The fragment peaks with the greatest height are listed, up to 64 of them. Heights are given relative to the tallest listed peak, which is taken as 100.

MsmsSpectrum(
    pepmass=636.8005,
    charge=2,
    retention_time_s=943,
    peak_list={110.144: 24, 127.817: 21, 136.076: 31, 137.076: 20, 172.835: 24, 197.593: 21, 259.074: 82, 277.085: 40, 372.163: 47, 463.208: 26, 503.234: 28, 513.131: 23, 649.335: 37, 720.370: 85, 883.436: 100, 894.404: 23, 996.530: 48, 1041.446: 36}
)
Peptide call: EM(ox)LYACTNIKA
How sure: 0.90
Modifications: oxidation on M2
Molecular formula: C54H89N13O18S2
Intensity explained: 66%
Bond coverage: 4 of 10
From protein: short-chain-enoyl-CoA hydratase (CPZ25_015200, A0A4P9CAJ7)
Protein positions: 157-167
Peak assignments: 649.335 = y6, 720.370 = y7 +A, 883.436 = y8 +Y, 996.530 = y9 +L, 277.085 = b2 +EM(ox), 259.074 = b2-H2O, 372.163 = b3-H2O, 136.076 = immonium Y

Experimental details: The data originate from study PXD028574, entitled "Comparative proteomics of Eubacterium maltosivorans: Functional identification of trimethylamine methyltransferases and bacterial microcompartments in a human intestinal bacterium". Organism(s): Eubacterium maltosivorans. Sample conditions: material: cells; medium: basal medium with 2.5 g/L peptone and 2.5 g/L yeast extract; time: late exponential phase. Protein cleavage by trypsin. Instrument: Orbitrap Exploris 480, HCD.